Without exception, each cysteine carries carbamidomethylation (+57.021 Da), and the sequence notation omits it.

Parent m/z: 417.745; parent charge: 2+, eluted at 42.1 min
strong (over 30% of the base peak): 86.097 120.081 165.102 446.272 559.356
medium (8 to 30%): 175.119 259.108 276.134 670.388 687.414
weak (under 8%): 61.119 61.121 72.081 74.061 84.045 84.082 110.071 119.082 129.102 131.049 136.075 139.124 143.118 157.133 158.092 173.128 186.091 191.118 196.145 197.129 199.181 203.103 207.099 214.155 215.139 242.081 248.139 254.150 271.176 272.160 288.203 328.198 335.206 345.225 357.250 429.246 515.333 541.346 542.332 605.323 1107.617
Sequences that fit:
1. FQITGIR, probability 0.99
Modified residues: none; Calculated monoisotopic mass: 833.4759 Da; Share of listed intensity explained: 78%; Bonds covered: 6 of 6; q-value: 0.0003; Neutral mass: 833.475 Da
Ion assignments:
  175.119 y1
  288.203 y2
  345.225 y3
  446.272 y4
  559.356 y5
  687.414 y6
  276.134 b2
  158.092 y1-NH3
  271.176 y2-NH3
  328.198 y3-NH3
  429.246 y4-NH3
  541.346 y5-H2O
  542.332 y5-NH3
  670.388 y6-NH3
  335.206 y6-H2O²⁺
  259.108 b2-NH3
  248.139 a2
  197.129 int IT-H2O
  215.139 int IT
  254.150 int ITG-H2O
  272.160 int ITG
  74.061 imm. T
  84.045 imm. Q-NH3
  86.097 imm. L/I
  120.081 imm. F

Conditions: The sample analysed here came from Schistosoma mansoni. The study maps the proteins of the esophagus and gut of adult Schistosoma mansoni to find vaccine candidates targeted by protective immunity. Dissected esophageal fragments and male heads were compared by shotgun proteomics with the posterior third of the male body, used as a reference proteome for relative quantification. Recorded for this sample: material: esophageal fragment; time: adult, 45 days after mouse infection. Proteins were digested with trypsin.